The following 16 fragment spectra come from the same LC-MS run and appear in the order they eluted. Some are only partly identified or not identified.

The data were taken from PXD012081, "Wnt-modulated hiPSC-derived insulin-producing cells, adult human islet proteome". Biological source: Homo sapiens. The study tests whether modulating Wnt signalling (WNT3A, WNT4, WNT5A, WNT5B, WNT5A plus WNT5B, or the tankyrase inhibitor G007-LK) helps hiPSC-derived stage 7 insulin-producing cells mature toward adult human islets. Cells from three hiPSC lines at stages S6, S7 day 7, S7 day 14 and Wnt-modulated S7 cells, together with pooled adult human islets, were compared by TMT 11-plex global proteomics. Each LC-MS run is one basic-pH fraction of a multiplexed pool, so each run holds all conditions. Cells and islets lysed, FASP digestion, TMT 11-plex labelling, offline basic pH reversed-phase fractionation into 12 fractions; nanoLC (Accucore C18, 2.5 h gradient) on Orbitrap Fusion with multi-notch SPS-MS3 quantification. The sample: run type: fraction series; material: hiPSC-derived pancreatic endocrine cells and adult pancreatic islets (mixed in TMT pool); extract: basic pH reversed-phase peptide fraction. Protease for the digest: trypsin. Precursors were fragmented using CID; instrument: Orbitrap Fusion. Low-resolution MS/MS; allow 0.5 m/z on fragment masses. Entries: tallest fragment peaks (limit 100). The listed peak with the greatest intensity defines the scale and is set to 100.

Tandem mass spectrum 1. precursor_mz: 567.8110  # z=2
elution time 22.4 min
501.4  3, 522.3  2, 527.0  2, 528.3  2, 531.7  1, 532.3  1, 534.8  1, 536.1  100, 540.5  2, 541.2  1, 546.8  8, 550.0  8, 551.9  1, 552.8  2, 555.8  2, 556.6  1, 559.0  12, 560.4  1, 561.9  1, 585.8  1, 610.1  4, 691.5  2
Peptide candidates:
* (tmt)-NM(ox)GVIAER (prob. 0.60)
Labelled peaks:
parent-H2O++	559.0

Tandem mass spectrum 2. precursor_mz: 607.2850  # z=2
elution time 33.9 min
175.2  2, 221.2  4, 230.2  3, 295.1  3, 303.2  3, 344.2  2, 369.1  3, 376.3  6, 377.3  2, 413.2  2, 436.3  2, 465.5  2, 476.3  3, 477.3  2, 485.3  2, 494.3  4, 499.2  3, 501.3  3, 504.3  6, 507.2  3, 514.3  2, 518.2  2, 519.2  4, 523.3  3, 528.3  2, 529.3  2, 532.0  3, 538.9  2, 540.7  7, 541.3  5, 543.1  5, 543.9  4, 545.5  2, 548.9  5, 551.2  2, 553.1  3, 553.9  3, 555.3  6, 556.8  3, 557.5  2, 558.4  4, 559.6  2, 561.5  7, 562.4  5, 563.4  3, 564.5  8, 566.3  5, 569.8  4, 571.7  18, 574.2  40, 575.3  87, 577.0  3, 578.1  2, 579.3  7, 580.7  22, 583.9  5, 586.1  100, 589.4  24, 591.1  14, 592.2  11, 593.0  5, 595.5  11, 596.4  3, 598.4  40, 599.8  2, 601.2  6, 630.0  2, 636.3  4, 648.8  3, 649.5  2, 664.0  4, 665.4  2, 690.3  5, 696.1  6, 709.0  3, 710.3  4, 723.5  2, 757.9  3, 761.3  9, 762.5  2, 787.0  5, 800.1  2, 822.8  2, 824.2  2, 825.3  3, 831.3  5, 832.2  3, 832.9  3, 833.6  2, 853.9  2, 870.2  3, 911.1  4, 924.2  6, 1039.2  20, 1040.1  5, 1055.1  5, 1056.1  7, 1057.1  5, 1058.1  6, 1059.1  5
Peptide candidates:
* (tmt)-NC(cam)WAYDR (prob. 0.90)
Modified residues: a TMT 6/10/11-plex tag on the N-terminus and carbamidomethylation on C2 | Formula: C50[13C]4H77N14[15N]O15S | Precursor error: +0.5 ppm | Bonds covered: 6 of 6 | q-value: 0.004 | Organism: Homo sapiens
Labelled peaks:
y5	710.3
y6 +C(cam)	870.2
b1 +(tmt)-N	344.2
b3 +C(cam)W	690.3
b4 +A	761.3
b5 +Y	924.2
b6 +D	1039.2
parent-H2O++	598.4
b6 iso1	1040.1

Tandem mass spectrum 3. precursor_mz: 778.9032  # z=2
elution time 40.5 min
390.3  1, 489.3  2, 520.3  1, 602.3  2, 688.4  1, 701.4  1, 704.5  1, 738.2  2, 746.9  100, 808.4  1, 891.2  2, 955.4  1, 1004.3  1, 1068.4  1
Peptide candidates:
* (tmt)-C(cam)VIM(ox)C(cam)QGSK(tmt) (prob. 0.90)
Modified residues: a TMT 6/10/11-plex tag on the N-terminus, carbamidomethylation on C1, oxidation on M4, carbamidomethylation on C5 and a TMT 6/10/11-plex tag on K9 | Formula: C58[13C]8H115N15[15N]2O19S3 | Precursor error: -0.5 ppm | Bonds covered: 3 of 8 | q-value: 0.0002 | Organism: Homo sapiens
Labelled peaks:
y3 +GSK(tmt)	520.3
b2 +(tmt)-C(cam)V	489.3
b3 +I	602.3
b5-H2O	891.2

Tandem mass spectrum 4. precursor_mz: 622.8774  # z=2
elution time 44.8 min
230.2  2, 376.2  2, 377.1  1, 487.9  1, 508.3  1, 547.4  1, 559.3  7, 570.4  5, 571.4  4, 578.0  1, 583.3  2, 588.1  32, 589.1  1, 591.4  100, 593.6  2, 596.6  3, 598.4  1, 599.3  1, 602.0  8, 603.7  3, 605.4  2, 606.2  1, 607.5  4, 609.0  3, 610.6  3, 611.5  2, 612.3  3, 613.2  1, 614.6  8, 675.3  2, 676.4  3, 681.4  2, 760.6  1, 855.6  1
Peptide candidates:
* (tmt)-M(ox)GIQPPK(tmt) (prob. 0.45)
* (tmt)-M(ox)GLQPPK(tmt) (prob. 0.45)
Labelled peaks for the first candidate:
y1 +K(tmt)	376.2
y3 +PP	570.4

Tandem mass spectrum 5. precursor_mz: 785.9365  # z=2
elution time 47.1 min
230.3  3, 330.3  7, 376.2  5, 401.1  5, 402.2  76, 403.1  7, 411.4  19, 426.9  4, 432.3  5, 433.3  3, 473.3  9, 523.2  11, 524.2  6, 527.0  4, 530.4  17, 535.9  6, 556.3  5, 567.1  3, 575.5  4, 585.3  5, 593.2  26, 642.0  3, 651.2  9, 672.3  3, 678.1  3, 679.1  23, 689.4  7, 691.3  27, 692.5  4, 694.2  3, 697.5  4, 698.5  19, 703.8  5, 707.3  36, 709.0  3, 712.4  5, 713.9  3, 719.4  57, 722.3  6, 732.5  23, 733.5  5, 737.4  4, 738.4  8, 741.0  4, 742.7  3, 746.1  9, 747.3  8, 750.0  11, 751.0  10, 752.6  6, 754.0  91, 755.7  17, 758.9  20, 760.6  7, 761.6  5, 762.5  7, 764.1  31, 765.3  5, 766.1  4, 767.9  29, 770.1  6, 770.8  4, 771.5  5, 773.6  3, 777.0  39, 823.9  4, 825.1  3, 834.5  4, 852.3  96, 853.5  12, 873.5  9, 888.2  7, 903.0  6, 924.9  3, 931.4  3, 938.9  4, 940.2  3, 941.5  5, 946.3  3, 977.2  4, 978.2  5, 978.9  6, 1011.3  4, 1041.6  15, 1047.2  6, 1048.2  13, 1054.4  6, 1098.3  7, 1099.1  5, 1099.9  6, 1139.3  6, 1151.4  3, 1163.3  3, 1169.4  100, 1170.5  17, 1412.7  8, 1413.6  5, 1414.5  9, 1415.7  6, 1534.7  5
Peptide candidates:
* (tmt)-GDPGYPGPAGPK(tmt) (prob. 0.99)
Modified residues: a TMT 6/10/11-plex tag on the N-terminus and a TMT 6/10/11-plex tag on K12 | Formula: C66[13C]8H113N15[15N]2O20 | Precursor error: +1.8 ppm | Bonds covered: 8 of 11 | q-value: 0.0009 | Organism: Homo sapiens
Labelled peaks:
y1 +K(tmt)	376.2
y2 +P	473.3
y3 +G	530.4
y5 +PA	698.5
y6 +G	755.7
y7 +P	852.3
y10 +PGY	1169.4
b2 +(tmt)-GD	402.2
b4 +PG	556.3
b5 +Y	719.4
b7 +PG	873.5
b9 +PA	1041.6
y6-NH3	738.4
a5	691.3
parent-H2O++	777.0
b2 iso1	403.1
y7 iso1	853.5
y10 iso1	1170.5

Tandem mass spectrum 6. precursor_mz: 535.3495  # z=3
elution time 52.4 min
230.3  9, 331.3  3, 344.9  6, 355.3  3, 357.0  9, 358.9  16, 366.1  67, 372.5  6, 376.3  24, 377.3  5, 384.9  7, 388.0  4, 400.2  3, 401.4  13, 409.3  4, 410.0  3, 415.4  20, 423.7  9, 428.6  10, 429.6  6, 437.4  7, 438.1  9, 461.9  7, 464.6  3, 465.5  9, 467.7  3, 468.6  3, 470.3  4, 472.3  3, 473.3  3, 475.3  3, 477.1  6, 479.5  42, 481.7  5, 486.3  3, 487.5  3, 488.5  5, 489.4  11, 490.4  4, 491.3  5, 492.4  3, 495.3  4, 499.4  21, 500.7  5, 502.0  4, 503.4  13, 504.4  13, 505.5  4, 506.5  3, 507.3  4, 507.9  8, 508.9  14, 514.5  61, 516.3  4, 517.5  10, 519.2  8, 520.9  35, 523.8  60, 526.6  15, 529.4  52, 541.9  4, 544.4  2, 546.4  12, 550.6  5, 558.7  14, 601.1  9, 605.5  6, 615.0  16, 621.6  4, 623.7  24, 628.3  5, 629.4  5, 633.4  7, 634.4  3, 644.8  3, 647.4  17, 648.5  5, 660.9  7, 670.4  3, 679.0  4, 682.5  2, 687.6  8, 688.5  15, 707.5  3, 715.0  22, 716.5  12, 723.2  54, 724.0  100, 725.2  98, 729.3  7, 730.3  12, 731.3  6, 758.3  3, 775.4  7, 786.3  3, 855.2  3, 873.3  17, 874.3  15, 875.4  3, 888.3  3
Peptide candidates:
* (tmt)-EK(tmt)IQTGLK(tmt) (prob. 0.99)
Modified residues: a TMT 6/10/11-plex tag on the N-terminus, a TMT 6/10/11-plex tag on K2 and a TMT 6/10/11-plex tag on K8 | Formula: C64[13C]12H133N14[15N]3O19 | Precursor error: -0.7 ppm | Bonds covered: 7 of 7 | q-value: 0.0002 | Organism: Homo sapiens
Labelled peaks:
y1 +K(tmt)	376.3
y2 +L	489.4
y3 +G	546.4
y4 +T	647.4
y5 +Q	775.4
y7++ +K(tmt)I	623.7
b2 +(tmt)-EK(tmt)	716.5
b3++ +I	415.4
b4++ +Q	479.5
b6++ +TG	558.7
b7++ +L	615.0
b5-H2O++	520.9
a2	688.5
parent-H2O+++	529.4
y1 iso1	377.3
y2 iso1	490.4
y4 iso1	648.5

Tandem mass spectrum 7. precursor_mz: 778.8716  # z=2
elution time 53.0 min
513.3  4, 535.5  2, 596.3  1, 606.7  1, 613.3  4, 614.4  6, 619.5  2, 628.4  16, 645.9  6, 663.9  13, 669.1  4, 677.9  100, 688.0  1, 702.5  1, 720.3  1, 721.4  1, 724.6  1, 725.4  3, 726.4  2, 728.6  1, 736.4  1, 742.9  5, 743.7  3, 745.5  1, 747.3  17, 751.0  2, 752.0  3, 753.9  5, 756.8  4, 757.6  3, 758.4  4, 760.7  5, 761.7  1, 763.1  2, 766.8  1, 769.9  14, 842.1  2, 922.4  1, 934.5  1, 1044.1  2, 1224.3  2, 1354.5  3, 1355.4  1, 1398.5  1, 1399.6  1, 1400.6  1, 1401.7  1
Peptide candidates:
* (tmt)-APDTHGNM(ox)WVPS (prob. 0.98)
Modified residues: a TMT 6/10/11-plex tag on the N-terminus and oxidation on M8 | Formula: C65[13C]4H102N17[15N]O21S | Precursor error: -0.4 ppm | Bonds covered: 4 of 11 | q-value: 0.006 | Organism: Homo sapiens
Labelled peaks:
b3 +(tmt)-APD	513.3
b4 +T	614.4
b9++	628.4
b10 +V	1354.5
b10++	677.9
parent-H2O++	769.9
b10 iso1	1355.4

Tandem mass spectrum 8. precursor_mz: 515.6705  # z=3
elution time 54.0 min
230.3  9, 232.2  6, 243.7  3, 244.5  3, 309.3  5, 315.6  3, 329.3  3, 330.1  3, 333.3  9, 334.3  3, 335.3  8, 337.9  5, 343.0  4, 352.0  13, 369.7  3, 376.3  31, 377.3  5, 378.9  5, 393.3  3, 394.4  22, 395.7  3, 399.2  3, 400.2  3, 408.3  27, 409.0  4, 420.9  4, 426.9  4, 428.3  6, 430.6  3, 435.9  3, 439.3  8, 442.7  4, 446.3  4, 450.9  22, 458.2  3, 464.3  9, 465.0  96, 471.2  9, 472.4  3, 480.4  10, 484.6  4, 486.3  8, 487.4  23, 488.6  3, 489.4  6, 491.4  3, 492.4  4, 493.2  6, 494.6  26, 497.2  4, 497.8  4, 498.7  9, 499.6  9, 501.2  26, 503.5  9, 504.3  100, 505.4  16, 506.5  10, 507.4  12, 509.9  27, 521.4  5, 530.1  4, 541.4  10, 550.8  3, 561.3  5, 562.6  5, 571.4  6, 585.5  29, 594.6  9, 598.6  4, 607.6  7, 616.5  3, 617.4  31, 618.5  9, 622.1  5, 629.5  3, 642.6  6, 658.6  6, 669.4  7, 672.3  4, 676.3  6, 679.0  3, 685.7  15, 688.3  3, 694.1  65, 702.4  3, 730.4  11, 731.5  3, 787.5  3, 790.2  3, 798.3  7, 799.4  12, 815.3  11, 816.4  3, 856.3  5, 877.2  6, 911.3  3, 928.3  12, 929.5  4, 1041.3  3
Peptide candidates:
* (tmt)-RQTSILIQK(tmt) (prob. 0.90)
Modified residues: a TMT 6/10/11-plex tag on the N-terminus and a TMT 6/10/11-plex tag on K9 | Formula: C63[13C]8H127N17[15N]2O18 | Precursor error: +5.2 ppm | Bonds covered: 5 of 8 | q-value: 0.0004 | Organism: Homo sapiens
Labelled peaks:
y1 +K(tmt)	376.3
y2 +Q	504.3
y3 +I	617.4
y4 +L	730.4
b4	702.4
b4++	352.0
b5 +I	815.3
b5++	408.3
b6 +L	928.3
b6++	465.0
b8++ +IQ	585.5
y7-H2O++	507.4
a2 or y2-H2O	486.3
parent-H2O+++	509.9
y1 iso1	377.3
y2 iso1	505.4
y3 iso1	618.5
y4 iso1	731.5
b5 iso1	816.4
b6 iso1	929.5

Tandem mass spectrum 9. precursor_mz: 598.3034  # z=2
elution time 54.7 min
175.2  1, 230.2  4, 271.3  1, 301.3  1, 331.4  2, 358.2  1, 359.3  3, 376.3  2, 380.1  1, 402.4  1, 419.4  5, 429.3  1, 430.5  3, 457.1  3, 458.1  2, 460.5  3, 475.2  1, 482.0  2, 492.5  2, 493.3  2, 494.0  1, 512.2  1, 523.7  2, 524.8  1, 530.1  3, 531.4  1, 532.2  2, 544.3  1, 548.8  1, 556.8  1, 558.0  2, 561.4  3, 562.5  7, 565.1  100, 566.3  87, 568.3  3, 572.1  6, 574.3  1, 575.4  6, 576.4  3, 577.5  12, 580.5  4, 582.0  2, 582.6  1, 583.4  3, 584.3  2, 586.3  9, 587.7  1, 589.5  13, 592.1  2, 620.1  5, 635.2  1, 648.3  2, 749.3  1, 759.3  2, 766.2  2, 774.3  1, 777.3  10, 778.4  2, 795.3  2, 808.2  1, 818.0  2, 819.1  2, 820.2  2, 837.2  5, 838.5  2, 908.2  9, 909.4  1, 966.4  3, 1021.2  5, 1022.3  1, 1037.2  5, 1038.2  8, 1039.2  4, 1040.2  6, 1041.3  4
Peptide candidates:
* (tmt)-EAMSEMLR (prob. 0.90)
Modified residues: a TMT 6/10/11-plex tag on the N-terminus | Formula: C46[13C]4H87N12[15N]O16S2 | Precursor error: -1.4 ppm | Bonds covered: 4 of 7 | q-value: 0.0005 | Organism: Homo sapiens
Labelled peaks:
y7	837.2
b1 +(tmt)-E	359.3
b3 +AM	561.4
b5 +SE	777.3
b6 +M	908.2
y4-H2O	530.1
parent-H2O++	589.5
b5 iso1	778.4
b6 iso1	909.4

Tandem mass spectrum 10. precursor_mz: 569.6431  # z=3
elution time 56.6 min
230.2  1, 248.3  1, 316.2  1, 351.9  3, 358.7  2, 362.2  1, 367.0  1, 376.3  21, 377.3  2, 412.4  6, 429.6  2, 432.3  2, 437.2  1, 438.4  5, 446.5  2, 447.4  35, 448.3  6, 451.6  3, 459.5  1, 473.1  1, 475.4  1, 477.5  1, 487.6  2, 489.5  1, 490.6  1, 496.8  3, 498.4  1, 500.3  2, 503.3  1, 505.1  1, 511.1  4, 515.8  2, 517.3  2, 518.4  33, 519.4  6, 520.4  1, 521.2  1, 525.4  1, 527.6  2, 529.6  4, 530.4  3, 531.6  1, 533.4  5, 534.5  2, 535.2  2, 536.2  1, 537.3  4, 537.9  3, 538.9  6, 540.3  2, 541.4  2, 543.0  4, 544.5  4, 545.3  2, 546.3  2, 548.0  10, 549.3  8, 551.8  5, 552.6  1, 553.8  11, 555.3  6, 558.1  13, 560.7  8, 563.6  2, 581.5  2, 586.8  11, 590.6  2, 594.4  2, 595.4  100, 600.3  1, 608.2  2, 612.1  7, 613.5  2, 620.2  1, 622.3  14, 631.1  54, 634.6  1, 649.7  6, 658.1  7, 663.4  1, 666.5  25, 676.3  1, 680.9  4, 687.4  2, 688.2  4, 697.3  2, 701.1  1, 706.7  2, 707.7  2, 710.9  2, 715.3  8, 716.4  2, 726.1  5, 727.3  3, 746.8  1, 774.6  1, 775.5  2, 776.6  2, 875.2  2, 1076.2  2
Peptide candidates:
* (tmt)-DSPSVC(cam)SNLAAK(tmt) (prob. 0.99)
Modified residues: a TMT 6/10/11-plex tag on the N-terminus, carbamidomethylation on C6 and a TMT 6/10/11-plex tag on K12 | Formula: C66[13C]8H125N17[15N]2O24S | Precursor error: +0.0 ppm | Bonds covered: 6 of 11 | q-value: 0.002 | Organism: Homo sapiens
Labelled peaks:
y1 +K(tmt)	376.3
y2 +A	447.4
y3 +A	518.4
y7++	496.8
b6++	438.4
b8++ +SN	538.9
b9++ +L	595.4
b10++ +A	631.1
b11++ +A	666.5
y3-H2O	500.3
y4-H2O	613.5
y1 iso1	377.3
y2 iso1	448.3
y3 iso1	519.4

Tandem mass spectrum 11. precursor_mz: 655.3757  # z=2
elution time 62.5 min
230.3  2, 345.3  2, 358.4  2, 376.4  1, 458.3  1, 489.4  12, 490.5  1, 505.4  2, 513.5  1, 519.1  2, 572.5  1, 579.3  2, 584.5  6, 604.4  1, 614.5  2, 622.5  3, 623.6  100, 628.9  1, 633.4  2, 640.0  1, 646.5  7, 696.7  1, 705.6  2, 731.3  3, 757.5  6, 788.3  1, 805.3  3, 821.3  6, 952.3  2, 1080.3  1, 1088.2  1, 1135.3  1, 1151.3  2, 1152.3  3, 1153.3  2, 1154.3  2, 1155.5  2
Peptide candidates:
* (tmt)-DLM(ox)TDLK(tmt) (prob. 0.90)
Modified residues: a TMT 6/10/11-plex tag on the N-terminus, oxidation on M3 and a TMT 6/10/11-plex tag on K7 | Formula: C51[13C]8H102N10[15N]2O18S | Precursor error: +0.3 ppm | Bonds covered: 2 of 6 | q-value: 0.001 | Organism: Homo sapiens
Labelled peaks:
y2 +LK(tmt)	489.4
b1 +(tmt)-D	345.3
b5	821.3
y1-H2O	358.4
parent-H2O++	646.5
y2 iso1	490.5

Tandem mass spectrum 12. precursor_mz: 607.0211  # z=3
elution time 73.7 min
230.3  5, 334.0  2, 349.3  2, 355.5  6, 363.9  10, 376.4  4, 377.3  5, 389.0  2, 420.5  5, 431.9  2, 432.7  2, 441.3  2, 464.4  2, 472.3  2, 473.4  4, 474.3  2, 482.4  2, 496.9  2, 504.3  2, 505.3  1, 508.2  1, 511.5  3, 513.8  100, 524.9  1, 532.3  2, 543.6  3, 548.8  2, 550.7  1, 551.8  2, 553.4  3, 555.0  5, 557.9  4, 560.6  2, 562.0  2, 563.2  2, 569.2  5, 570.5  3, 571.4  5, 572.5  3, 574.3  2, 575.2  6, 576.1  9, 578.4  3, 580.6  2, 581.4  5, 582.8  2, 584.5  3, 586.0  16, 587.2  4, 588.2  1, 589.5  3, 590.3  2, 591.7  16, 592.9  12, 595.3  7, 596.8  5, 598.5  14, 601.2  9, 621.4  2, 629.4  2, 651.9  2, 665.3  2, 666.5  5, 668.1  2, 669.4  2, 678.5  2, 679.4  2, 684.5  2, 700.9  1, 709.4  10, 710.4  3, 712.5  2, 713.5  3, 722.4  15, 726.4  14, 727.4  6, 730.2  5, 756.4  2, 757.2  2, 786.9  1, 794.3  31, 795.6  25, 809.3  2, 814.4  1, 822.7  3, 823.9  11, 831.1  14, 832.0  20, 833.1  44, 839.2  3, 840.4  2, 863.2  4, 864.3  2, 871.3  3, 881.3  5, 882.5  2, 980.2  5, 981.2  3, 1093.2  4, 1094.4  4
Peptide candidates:
* (tmt)-FSNTDSVLPPK(tmt)R (prob. 0.99)
Modified residues: a TMT 6/10/11-plex tag on the N-terminus and a TMT 6/10/11-plex tag on K11 | Formula: C76[13C]8H137N19[15N]2O23 | Precursor error: +0.5 ppm | Bonds covered: 6 of 11 | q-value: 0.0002 | Organism: Homo sapiens
Labelled peaks:
y4	726.4
y4++	363.9
y7++ +SVL	513.8
y10++ +NTD	678.5
b1 +(tmt)-F	377.3
b3 +SN	578.4
b5 +TD	794.3
b6 +S	881.3
y4-NH3	709.4
parent-H2O+++	601.2
y4-NH3 iso1	710.4
y4 iso1	727.4

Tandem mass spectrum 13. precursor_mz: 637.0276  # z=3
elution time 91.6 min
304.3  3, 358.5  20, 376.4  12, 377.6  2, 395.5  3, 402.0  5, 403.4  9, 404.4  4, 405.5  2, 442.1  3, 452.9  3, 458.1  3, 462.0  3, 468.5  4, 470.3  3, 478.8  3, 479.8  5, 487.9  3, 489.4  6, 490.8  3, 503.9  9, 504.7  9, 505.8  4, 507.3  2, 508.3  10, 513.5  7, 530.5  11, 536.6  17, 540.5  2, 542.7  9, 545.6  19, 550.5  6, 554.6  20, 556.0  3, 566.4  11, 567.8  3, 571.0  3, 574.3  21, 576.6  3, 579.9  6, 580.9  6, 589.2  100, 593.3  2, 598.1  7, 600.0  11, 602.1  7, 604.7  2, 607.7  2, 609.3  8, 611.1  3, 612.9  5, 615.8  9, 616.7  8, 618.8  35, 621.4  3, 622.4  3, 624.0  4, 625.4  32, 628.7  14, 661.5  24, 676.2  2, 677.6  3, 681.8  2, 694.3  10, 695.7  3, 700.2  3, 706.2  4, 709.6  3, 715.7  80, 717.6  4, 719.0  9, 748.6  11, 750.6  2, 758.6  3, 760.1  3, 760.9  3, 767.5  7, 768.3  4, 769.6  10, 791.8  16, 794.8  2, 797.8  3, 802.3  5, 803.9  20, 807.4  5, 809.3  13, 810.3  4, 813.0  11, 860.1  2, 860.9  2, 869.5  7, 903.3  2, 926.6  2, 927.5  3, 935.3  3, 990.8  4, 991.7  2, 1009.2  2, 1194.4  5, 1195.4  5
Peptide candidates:
* (tmt)-EAYTLQATSPEIK(tmt) (prob. 0.99)
Modified residues: a TMT 6/10/11-plex tag on the N-terminus and a TMT 6/10/11-plex tag on K13 | Formula: C80[13C]8H143N17[15N]2O27 | Precursor error: -0.0 ppm | Bonds covered: 8 of 12 | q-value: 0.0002 | Organism: Homo sapiens
Labelled peaks:
y1 +K(tmt)	376.4
y2 +I	489.4
y3 +E	618.8
y4 +P	715.7
b3 +(tmt)-EAY	593.3
b4 +T	694.3
b7++ +LQA	503.9
b8++ +T	554.6
b8-H2O++	545.6
b9-H2O++	589.2
y4++ or y1-H2O	358.5
y1 iso1	377.6

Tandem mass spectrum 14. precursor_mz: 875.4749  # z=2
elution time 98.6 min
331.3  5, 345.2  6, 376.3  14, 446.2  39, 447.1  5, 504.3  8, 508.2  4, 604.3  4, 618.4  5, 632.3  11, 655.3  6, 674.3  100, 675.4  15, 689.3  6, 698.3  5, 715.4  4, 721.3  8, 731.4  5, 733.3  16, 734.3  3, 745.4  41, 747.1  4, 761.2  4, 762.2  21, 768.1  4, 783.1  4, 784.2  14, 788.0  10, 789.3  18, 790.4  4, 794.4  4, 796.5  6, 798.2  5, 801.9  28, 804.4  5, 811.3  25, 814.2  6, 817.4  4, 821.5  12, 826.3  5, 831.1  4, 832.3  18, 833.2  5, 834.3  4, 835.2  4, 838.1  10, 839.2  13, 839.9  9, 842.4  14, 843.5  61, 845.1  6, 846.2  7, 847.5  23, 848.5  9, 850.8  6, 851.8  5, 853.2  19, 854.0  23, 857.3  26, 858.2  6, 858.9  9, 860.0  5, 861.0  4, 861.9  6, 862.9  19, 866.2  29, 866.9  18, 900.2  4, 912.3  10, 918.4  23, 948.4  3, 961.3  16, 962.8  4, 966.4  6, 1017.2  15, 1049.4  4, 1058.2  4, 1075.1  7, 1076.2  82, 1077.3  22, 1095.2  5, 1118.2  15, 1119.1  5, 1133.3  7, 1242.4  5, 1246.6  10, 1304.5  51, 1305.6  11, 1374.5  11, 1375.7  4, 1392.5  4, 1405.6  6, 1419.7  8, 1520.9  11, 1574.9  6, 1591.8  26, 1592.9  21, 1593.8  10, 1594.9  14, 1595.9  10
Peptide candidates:
* (tmt)-TDWTVEDGLQK(tmt) (prob. 0.99)
Modified residues: a TMT 6/10/11-plex tag on the N-terminus and a TMT 6/10/11-plex tag on K11 | Formula: C72[13C]8H126N16[15N]2O25 | Precursor error: +0.1 ppm | Bonds covered: 9 of 10 | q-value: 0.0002 | Organism: Homo sapiens
Labelled peaks:
y1 +K(tmt)	376.3
y2 +Q	504.3
y4 +GL	674.3
y5 +D	789.3
y6 +E	918.4
y9 +WTV	1304.5
y10 +D	1419.7
b2 +(tmt)-TD	446.2
b3 +W	632.3
b4 +T	733.3
b5 +V	832.3
b6 +E	961.3
b9 +DGL	1246.6
b10 +Q	1374.5
b5-H2O	814.2
a3	604.3
parent-H2O++	866.2
b2 iso1	447.1
y4 iso1	675.4
b4 iso1	734.3
y5 iso1	790.4
b5 iso1	833.2
y9 iso1	1305.6

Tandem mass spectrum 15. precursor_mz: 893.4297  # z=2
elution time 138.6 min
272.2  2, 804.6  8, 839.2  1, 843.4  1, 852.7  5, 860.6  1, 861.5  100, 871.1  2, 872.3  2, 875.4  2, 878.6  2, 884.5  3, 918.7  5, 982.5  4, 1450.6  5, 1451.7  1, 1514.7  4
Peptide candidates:
* (tmt)-TLNMDM(ox)FTWEPR (prob. 0.60)
Labelled peaks:
y2 +PR	272.2
y7	982.5
b5	804.6
b10	1514.7
parent-H2O++	884.5

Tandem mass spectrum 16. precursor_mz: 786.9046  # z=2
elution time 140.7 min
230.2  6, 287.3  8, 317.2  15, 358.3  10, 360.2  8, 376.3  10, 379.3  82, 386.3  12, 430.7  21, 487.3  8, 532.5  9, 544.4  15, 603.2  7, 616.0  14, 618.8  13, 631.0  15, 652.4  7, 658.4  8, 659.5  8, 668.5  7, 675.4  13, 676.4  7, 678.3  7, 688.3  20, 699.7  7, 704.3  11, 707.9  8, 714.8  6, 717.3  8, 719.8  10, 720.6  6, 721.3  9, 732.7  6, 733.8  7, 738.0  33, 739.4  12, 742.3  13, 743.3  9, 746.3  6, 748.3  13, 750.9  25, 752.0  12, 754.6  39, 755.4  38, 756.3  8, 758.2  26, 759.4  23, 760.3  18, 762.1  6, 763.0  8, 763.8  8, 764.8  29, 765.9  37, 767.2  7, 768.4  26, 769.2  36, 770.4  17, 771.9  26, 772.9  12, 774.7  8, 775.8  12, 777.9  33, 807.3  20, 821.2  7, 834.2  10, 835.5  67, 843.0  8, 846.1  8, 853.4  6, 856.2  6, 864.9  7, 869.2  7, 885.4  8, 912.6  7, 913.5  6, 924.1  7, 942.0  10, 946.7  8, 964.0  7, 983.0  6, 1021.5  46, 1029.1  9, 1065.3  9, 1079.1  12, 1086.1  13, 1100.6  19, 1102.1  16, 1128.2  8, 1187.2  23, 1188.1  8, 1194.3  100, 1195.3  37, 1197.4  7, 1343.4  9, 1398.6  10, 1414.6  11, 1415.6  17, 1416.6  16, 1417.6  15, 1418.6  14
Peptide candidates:
* (tmt)-GVTGSGFPFDFGR (prob. 0.99)
Modified residues: a TMT 6/10/11-plex tag on the N-terminus | Formula: C70[13C]4H106N17[15N]O20 | Precursor error: +0.7 ppm | Bonds covered: 9 of 12 | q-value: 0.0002 | Organism: Homo sapiens
Labelled peaks:
y3 +FGR	379.3
y6 +PFD	738.0
y7 +F	885.4
y8 +G	942.0
y9 +S	1029.1
y10 +G	1086.1
y11 +T	1187.2
b1 +(tmt)-G	287.3
b2 +V	386.3
b3 +T	487.3
b4 +G	544.4
b5 +S	631.0
b6 +G	688.3
b7 +F	835.5
b10 +PFD	1194.3
b12 +FG	1398.6
a2	358.3
a5	603.2
parent-H2O++	777.9
y11 iso1	1188.1
b10 iso1	1195.3